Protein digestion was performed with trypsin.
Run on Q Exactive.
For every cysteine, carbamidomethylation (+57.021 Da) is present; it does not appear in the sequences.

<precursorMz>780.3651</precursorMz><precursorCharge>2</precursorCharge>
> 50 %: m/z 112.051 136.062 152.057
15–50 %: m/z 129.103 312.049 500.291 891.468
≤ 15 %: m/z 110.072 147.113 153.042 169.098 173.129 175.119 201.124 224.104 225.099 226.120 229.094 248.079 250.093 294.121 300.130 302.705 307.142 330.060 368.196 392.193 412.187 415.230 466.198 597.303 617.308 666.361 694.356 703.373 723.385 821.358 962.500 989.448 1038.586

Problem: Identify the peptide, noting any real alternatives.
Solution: SLNNAAPAGPS[+79.9663]PQQK 0.99

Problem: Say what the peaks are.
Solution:
* 147.113 = y1
* 821.358 = y7
* 989.448 = y9
* 201.124 = b2
* 129.103 = y1-18
* 666.361 = y6-98
* 723.385 = y7-98
* 891.468 = y9-98
* 962.500 = y10-98
* 412.187 = b4-17
* 173.129 = a2

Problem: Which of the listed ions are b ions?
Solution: b2.